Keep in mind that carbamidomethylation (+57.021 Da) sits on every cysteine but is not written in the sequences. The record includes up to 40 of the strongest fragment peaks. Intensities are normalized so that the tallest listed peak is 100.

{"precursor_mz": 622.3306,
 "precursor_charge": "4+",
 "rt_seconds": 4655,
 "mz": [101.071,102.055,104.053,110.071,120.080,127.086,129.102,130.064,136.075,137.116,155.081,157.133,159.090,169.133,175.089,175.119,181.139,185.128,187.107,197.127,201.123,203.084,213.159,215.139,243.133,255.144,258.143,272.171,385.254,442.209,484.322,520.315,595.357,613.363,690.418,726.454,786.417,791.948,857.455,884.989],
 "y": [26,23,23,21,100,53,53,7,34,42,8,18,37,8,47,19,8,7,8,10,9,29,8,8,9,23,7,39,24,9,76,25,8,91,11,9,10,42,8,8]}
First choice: AMTGVEQWPYRAVAQALEVIPR with an M+1 precursor, high
Chemical formula: C112H177N31O31S
Intensity explained: 62%
Backbone bonds with an ion: 9 of 21
Species: Homo sapiens
Order taken from the database: A1-M2, T3-Q7, P9-A16
Annotated peaks: 175.12 [y1 +R] | 272.17 [y2 +P] | 385.25 [y3 +I] | 484.32 [y4 +V] | 613.36 [y5 +E] | 726.45 [y6 +L] | 791.95 [y14++] | 884.99 [y15++ +W] | 203.08 [b2 +AM] | 255.14 [y2-NH3] | 595.36 [y5-H2O] | 442.21 [b5-H2O] | 175.09 [a2] | 157.13 [internal-AL-CO] | 185.13 [internal-AL] | 213.16 [internal-VI] | 215.14 [internal-LE-CO] | 243.13 [internal-LE] | 258.14 [internal-TGV] | 101.07 [imm. Q] | 102.06 [imm. E] | 104.05 [imm. M] | 136.08 [imm. Y] | 159.09 [imm. W]

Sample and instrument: The material is from Homo sapiens. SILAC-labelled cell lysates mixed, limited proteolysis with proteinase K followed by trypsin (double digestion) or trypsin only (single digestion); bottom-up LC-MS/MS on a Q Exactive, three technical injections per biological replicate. Sample conditions: material: cell lysate; method: SILAC, Q Exactive; silac pair: MCF-10A vs MCF-7. For digestion, trypsin was used. Which fragmentation method? HCD.